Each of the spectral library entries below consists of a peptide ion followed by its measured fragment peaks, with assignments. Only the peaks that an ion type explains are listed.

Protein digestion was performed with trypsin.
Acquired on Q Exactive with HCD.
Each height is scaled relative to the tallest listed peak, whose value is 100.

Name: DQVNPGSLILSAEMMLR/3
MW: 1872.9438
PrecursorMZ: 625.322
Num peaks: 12
175.119 63 y(1)
227.068 21 b(2)-NH3
244.093 97 b(2)
271.176 34 y(2)-NH3
343.160 25 b(3)
419.243 23 y(3)
550.286 43 y(4)
679.329 51 y(5)
750.362 37 y(6)
811.392 29 b(8)
837.392 100 y(7)
950.481 64 y(8)
ID confidence: 0.99

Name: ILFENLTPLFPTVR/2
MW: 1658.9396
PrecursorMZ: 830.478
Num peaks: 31
120.081 100 immonium F
175.119 40 y(1)
199.181 86 a(2)
200.139 13 internal NL-CO
211.144 16 internal PL
227.176 96 b(2)
228.134 16 internal NL
233.165 21 internal LF-CO
244.093 15 internal EN
249.123 21 internal FE-CO
261.160 19 internal LF
277.118 48 internal FE
311.171 14 internal NLT-H2O
329.182 8 internal NLT
339.168 8 internal ENL-H2O
357.178 13 internal ENL
358.215 9 internal PLF
374.244 12 b(3)
390.204 14 internal LFE
391.161 40 internal FEN
455.261 33 y(4)-NH3
472.289 76 y(4)
504.243 17 internal LFEN
600.303 10 b(5)-NH3
617.329 10 b(5)
619.356 25 y(5)
930.541 94 y(8)
1043.627 28 y(9)
1157.670 37 y(10)
1286.719 18 y(11)
1433.785 14 y(12)
ID confidence: 0.99

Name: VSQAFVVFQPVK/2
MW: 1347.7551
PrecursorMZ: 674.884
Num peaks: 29
101.071 80 immonium Q
120.081 50 immonium F
129.102 23 y(1)-H2O
130.086 17 y(1)-NH3
147.113 40 y(1)
159.112 12 a(2)
169.134 26 internal PV-CO
187.108 14 b(2)
197.128 29 internal PV
199.145 9 internal VV
200.102 14 internal QA
216.098 37 internal SQ
219.113 17 internal AF
219.149 18 internal FV-CO
246.181 9 y(2)
247.144 26 internal FV
276.133 17 internal FQ
287.135 29 internal SQA
297.156 23 b(3)-H2O
315.166 14 b(3)
318.180 19 internal AFV
343.234 100 y(3)
346.213 13 internal FVV
453.280 13 y(4)-H2O
454.266 20 y(4)-NH3
618.361 22 y(5)
717.430 27 y(6)
816.495 20 y(7)
963.565 19 y(8)
ID confidence: 0.99

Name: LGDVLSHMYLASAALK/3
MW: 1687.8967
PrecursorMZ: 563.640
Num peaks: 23
129.102 86 y(1)-H2O
130.086 73 y(1)-NH3
136.075 40 immonium Y
143.118 50 a(2)
147.112 100 y(1)
171.112 55 b(2)
173.128 19 internal LS-CO
183.114 31 internal LS-H2O
201.123 31 internal LS
225.098 71 internal SH
230.113 32 internal ASA
260.196 64 y(2)
272.124 28 internal GDV
286.139 63 b(3)
331.233 30 y(3)
356.137 29 internal SHM
489.300 33 y(5)
552.790 20 y(10)(2+)
560.337 42 y(6)
673.425 37 y(7)
836.481 39 y(8)
967.522 36 y(9)
1191.621 23 y(11)
ID confidence: 0.99

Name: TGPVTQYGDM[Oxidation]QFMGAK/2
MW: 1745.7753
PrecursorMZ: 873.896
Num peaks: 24
129.102 51 y(1)-H2O
130.086 30 y(1)-NH3
147.112 58 y(1)
238.117 26 b(3)-H2O
254.149 34 internal GPV
256.128 100 b(3)
275.170 82 y(3)
280.164 67 internal PVT-H2O
298.174 32 internal PVT
327.201 98 a(4)
337.185 31 b(4)-H2O
355.195 41 b(4)
406.210 77 y(4)
438.231 31 b(5)-H2O
553.278 49 y(5)
764.370 35 y(7)-CH4SO
828.372 19 y(7)
879.393 16 y(8)-CH4SO
936.420 70 y(9)-CH4SO
1000.418 45 y(9)
1099.480 58 y(10)-CH4SO
1163.485 33 y(10)
1328.587 42 y(12)-CH4SO
1392.595 19 y(12)
ID confidence: 0.99